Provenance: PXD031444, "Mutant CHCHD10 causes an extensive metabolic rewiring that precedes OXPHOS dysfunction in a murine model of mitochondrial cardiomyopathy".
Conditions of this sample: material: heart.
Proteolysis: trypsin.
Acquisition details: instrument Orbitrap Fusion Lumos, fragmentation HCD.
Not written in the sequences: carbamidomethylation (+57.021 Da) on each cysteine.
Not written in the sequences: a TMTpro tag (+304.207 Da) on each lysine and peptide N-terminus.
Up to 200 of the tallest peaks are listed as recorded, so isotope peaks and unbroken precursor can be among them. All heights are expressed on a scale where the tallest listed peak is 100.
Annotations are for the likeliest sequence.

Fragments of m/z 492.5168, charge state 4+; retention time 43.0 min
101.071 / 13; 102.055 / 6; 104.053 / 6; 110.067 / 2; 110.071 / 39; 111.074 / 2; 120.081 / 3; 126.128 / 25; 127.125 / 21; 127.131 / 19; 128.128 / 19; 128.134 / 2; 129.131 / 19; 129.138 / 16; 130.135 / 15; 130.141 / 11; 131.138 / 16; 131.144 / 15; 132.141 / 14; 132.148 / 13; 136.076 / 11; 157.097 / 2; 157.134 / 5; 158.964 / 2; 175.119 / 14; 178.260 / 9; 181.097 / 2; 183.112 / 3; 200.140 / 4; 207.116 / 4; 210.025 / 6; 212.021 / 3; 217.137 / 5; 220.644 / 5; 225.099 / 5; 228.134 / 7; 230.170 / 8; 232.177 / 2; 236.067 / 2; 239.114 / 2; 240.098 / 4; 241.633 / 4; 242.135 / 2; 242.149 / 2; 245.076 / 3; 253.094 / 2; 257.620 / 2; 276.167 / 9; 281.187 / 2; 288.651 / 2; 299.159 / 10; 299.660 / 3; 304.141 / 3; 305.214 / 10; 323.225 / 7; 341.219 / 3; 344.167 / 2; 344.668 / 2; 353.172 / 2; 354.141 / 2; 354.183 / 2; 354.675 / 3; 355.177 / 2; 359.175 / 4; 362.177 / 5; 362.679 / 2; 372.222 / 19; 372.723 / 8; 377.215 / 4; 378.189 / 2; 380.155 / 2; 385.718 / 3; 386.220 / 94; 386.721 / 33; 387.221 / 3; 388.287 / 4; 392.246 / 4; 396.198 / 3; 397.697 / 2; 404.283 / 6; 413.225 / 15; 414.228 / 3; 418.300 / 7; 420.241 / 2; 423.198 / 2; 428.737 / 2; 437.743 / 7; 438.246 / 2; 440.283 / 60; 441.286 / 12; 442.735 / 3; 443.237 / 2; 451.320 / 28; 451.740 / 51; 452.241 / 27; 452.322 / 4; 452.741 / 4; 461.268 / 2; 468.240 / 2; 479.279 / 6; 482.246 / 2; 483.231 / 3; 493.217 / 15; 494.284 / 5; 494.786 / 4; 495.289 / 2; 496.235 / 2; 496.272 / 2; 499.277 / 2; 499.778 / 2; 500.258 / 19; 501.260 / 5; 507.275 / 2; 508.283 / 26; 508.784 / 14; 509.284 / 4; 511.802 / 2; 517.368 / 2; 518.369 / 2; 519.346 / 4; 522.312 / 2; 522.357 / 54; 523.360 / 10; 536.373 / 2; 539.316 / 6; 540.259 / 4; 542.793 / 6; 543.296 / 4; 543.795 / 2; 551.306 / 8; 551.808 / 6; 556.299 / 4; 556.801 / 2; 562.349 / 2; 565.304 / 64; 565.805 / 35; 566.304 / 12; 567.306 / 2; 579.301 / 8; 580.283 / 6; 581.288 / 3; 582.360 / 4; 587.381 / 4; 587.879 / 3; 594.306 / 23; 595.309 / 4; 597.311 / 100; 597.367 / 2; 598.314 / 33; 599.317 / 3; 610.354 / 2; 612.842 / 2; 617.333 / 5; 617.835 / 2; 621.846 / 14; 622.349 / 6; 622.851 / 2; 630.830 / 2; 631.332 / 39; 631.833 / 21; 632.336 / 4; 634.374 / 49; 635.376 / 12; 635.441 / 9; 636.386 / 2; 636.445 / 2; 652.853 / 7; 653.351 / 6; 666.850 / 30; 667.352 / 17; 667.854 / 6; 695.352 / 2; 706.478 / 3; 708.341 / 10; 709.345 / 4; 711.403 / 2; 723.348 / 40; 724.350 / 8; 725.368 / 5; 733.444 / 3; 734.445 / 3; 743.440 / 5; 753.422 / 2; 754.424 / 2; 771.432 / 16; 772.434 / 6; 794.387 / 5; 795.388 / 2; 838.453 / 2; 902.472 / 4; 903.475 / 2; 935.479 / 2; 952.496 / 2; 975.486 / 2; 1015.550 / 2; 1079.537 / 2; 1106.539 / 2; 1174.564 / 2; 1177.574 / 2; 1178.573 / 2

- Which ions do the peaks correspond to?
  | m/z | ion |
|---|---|
| 175.119 | y(1) +R |
| 276.167 | y(2) +T |
| 413.225 | y(3) +H |
| 207.116 | y(3)(2+) |
| 500.258 | y(4) +S |
| 597.311 | y(5) +P |
| 299.159 | y(5)(2+) |
| 725.368 | y(6) +Q |
| 838.453 | y(7) +L |
| 952.496 | y(8) +N |
| 418.300 | b(1) +L |
| 519.346 | b(2) +T |
| 634.374 | b(3) +N(+0.98) |
| 771.432 | b(4) +H |
| 386.220 | b(4)(2+) |
| 902.472 | b(5) +M |
| 451.740 | b(5)(2+) |
| 1015.550 | b(6) +I |
| 508.283 | b(6)(2+) |
| 565.304 | b(7)(2+) +N |
| 621.846 | b(8)(2+) +L |
| 396.198 | y(3)-17 |
| 482.246 | y(4)-18 |
| 483.231 | y(4)-17 |
| 579.301 | y(5)-18 |
| 580.283 | y(5)-17 |
| 708.341 | y(6)-17 |
| 354.183 | y(6)-18(2+) |
| 354.675 | y(6)-17(2+) |
| 468.240 | y(8)-17(2+) |
| 753.422 | b(4)-18 |
| 377.215 | b(4)-18(2+) |
| 442.735 | b(5)-18(2+) |
| 499.277 | b(6)-18(2+) |
| 556.299 | b(7)-18(2+) |
| 612.842 | b(8)-18(2+) |
| 743.440 | a(4) |
| 200.140 | int(IN-28) |
| 225.099 | int(SH) |
| 228.134 | int(IN) |
| 239.114 | int(HT) |
| 242.149 | int(LQ) |
| 253.094 | int(N(+0.98)H) |
| 341.219 | int(INL) |
| 354.141 | int(TN(+0.98)H) |
| 359.175 | int(MIN) |
| 423.198 | int(PSHT) |
| 496.235 | int(HMIN) |
| 101.071 | immonium Q |
| 104.053 | immonium M |
| 110.071 | immonium H |
| 305.214 | tag ion |
| 126.128 | tag reporter |
| 127.125 | tag reporter |
| 127.131 | tag reporter |
| 128.128 | tag reporter |
| 128.134 | tag reporter |
| 129.131 | tag reporter |
| 129.138 | tag reporter |
| 130.135 | tag reporter |
| 130.141 | tag reporter |
| 131.138 | tag reporter |
| 131.144 | tag reporter |
| 132.141 | tag reporter |
| 132.148 | tag reporter |
| 111.074 | immonium H iso1 |
| 299.660 | y(5)(2+) iso1 |
| 355.177 | y(6)-17(2+) iso1 |
| 386.721 | b(4)(2+) iso1 |
| 387.221 | b(4)(2+) iso2 |
| 414.228 | y(3) iso1 |
| 443.237 | b(5)-18(2+) iso1 |
| 452.241 | b(5)(2+) iso1 |
| 452.741 | b(5)(2+) iso2 |
| 499.778 | b(6)-18(2+) iso1 |
| 501.260 | y(4) iso1 |
| 508.784 | b(6)(2+) iso1 |
| 509.284 | b(6)(2+) iso2 |
| 556.801 | b(7)-18(2+) iso1 |
| 565.805 | b(7)(2+) iso1 |
| 566.304 | b(7)(2+) iso2 |
| 581.288 | y(5)-17 iso1 |
| 598.314 | y(5) iso1 |
| 599.317 | y(5) iso2 |
| 622.349 | b(8)(2+) iso1 |
| 622.851 | b(8)(2+) iso2 |
| 635.376 | b(3) iso1 |
| 709.345 | y(6)-17 iso1 |
| 754.424 | b(4)-18 iso1 |
| 772.434 | b(4) iso1 |
| 903.475 | b(5) iso1 |

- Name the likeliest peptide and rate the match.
  * LTN(+0.98)HMINLQPSHTR (prob. 99%)

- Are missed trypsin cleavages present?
  There are none.

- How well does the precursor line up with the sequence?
  Theory gives m/z 492.5168; the error is then +0.1 ppm.

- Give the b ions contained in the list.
  b1, b2, b3, b4, b5, b6, b7 and b8.

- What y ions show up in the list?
  y1, y2, y3, y4, y5, y6, y7 and y8.